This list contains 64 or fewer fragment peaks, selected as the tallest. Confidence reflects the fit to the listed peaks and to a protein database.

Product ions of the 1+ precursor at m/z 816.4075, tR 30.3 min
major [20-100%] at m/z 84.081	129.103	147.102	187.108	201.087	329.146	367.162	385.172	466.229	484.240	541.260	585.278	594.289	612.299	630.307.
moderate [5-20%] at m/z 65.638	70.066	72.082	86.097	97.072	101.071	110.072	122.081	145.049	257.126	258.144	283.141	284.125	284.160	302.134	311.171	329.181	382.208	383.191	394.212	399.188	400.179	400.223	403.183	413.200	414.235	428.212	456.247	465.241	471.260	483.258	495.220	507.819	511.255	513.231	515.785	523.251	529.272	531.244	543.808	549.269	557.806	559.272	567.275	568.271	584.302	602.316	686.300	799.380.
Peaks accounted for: 187.108 is y2 +PA | 258.144 is y3 +A | 414.235 is y5 +VG | 201.087 is b2 +AE | 302.134 is b3 +T | 403.183 is b4 +T | 559.272 is b6 +VG | 630.307 is b7 +A | 385.172 is b4-H2O | 484.240 is b5-H2O | 541.260 is b6-H2O | 612.299 is b7-H2O | 602.316 is a7 | 799.380 is prec-NH3 | 329.181 is TVGA internal | 70.066 is imm P | 72.082 is imm V
Matches:
- AETTVGAPA: secure, 99%
Error: -2.8 ppm
Matched intensity: 38%
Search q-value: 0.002
Measured neutral mass: 815.400 Da
Order not shown by the fragments: A1-E2, V5-G6, P8-A9

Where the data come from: Sample source (organism): Homo sapiens. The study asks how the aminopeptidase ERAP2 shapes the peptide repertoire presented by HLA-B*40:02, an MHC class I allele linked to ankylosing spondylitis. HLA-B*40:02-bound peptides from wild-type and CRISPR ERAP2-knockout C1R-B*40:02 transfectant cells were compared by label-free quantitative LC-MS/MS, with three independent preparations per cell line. Conditions of this sample: strain: HMy2.C1R transfected with HLA-B*40:02; material: B lymphoblastoid cells; extract: HLA class I-bound peptides (W6/32 immunoaffinity, acid elution). Digestion protocol: none (no protease). How were the spectra acquired? On Q Exactive, using HCD.